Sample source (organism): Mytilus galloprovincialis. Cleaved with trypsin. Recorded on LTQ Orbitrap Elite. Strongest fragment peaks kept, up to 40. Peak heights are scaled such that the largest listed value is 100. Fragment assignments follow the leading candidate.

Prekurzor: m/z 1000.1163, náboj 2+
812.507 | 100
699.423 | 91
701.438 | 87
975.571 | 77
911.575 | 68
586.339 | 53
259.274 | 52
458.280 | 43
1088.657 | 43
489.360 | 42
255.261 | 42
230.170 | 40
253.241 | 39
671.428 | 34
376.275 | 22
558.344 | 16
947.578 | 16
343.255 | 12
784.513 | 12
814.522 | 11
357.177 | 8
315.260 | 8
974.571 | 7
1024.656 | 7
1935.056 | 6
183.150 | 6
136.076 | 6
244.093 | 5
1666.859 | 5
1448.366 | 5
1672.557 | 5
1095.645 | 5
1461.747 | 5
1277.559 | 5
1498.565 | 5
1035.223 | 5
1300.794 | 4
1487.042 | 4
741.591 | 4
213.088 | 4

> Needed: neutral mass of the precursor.
First m/z − 1.00728, then × 2: 1998.218 Da.

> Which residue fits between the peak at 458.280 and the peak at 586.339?
Here the gap is 128.059, a match for glutamine (Q) with its residue mass of 128.059.

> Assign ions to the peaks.
* 376.28 = y1 +K[TMT6plex]
* 489.36 = y2 +L
* 701.44 = y4 +PD
* 814.52 = y5 +L
* 911.58 = y6 +P
* 1024.66 = y7 +I
* 1300.79 = y9 +IY
* 343.26 = b1 +[TMT6plex]-L
* 458.28 = b2 +D
* 586.34 = b3 +Q
* 699.42 = b4 +L
* 812.51 = b5 +I
* 975.57 = b6 +Y
* 1088.66 = b7 +I
* 315.26 = a1
* 558.34 = a3
* 671.43 = a4
* 784.51 = a5
* 947.58 = a6
* 213.09 = int PD
* 244.09 = int DQ
* 357.18 = int DQL
* 136.08 = Imm-Y
* 230.17 = whole tag

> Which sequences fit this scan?
[TMT6plex]-LDQLIYIPLPDLK[TMT6plex]
ID confidence: 99%